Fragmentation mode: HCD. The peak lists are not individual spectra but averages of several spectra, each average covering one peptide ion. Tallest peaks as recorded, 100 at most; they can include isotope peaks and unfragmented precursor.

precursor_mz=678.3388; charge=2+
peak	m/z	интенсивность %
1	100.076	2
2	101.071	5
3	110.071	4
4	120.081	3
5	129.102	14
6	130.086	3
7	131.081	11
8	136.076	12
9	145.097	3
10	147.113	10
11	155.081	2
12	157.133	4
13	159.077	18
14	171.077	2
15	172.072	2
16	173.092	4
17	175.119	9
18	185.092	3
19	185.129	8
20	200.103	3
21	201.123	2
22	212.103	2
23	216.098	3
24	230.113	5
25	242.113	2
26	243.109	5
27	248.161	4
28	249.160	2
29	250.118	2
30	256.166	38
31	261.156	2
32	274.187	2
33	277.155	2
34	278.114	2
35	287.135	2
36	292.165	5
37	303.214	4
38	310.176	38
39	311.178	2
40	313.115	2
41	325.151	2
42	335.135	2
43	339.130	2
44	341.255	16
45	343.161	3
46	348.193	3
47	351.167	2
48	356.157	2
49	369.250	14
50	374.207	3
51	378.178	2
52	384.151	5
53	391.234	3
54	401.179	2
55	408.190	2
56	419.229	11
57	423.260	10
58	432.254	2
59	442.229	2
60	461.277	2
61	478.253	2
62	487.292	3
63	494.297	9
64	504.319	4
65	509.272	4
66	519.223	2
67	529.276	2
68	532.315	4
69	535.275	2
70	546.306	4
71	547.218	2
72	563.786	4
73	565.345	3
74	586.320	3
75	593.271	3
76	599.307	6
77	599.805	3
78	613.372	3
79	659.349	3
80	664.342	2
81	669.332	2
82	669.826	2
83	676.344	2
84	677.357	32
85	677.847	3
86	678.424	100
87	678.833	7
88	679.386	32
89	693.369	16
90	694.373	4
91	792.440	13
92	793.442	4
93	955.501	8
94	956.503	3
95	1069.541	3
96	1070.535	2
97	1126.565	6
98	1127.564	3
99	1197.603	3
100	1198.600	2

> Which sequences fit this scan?
SAAGNYVFNERK
Reliability: confident

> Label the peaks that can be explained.
y1+ = 147.113, y2+ = 303.214, y3+ = 432.254, y4+ = 546.306, y5+ = 693.369, y6+ = 792.440, y7+ = 955.501, y7++ = 478.253, y8+ = 1069.541, y8++ = 535.275, y9+ = 1126.565, y9++ = 563.786, y10+ = 1197.603, y10++ = 599.307, b2+ = 159.077, b3+ = 230.113, b4+ = 287.135, b5+ = 401.179, y1-H2O+ = 129.102, y1-NH3+ = 130.086, y4-NH3+ = 529.276, y5-NH3+ = 676.344, b3-H2O+ = 212.103, b5-NH3+ = 384.151, b6-NH3+ = 547.218, a2+ = 131.081, precursor-H2O++ = 669.332, precursor-NH3++ = 669.826, int AAG = 200.103, int AGN = 243.109, int GNY = 335.135, imm F = 120.081, imm Y = 136.076, y10++ M+1 = 599.805, y5+ M+1 = 694.373, y6+ M+1 = 793.442, y7+ M+1 = 956.503, y8+ M+1 = 1070.535, y9+ M+1 = 1127.564, y10+ M+1 = 1198.600

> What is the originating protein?
Oxygen-insensitive NAD(P)H nitroreductase (nfsB, P38489), residues 63 to 74.

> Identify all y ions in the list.
y1, y2, y3, y4, y5, y6, y7, y8, y9 and y10.

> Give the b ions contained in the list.
b2, b3, b4 and b5.

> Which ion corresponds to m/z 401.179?
The peak at m/z 401.179 comes from b5+, that is, the first 5 residues (SAAGN), charge 1+.